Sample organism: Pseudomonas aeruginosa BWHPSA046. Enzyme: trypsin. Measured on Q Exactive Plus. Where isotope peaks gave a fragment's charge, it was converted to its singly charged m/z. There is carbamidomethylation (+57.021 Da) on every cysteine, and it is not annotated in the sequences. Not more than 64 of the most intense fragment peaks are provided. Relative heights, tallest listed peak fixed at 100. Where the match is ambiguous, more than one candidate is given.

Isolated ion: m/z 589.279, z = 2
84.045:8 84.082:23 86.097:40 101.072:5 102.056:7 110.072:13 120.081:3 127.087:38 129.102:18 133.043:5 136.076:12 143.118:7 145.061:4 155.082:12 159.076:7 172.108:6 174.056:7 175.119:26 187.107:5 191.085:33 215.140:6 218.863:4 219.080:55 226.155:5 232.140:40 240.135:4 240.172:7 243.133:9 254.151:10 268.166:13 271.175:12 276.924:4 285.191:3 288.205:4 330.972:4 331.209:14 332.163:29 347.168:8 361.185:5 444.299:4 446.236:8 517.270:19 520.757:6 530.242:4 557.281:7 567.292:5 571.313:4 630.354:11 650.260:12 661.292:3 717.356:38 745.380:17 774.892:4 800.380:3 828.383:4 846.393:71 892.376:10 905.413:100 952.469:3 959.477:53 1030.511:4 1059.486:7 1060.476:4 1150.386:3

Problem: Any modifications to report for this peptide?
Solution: Yes. Reportable: oxidation on M1.

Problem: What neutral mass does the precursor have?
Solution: That works out to 1176.543 Da: (m/z − 1.00728) × 2.

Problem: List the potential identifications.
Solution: M(+15.99)ALEEAAVDGR (high)

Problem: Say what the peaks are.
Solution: 84.05 (E-H2O immonium); 86.10 (L/I immonium); 102.06 (E immonium); 155.08 (b2-CH4SO+); 175.12 (y1+); 191.09 (a2+); 215.14 (int(LE-CO)); 219.08 (b2+); 232.14 (y2+); 243.13 (int(LE)); 268.17 (b3-CH4SO+); 332.16 (b3+); 347.17 (y3+); 446.24 (y4+); 517.27 (y5+); 557.28 (precursor-CH4SO++); 661.29 (b6+); 717.36 (y7+); 828.38 (y8-H2O+); 846.39 (y8+); 959.48 (y9+); 1030.51 (y10+)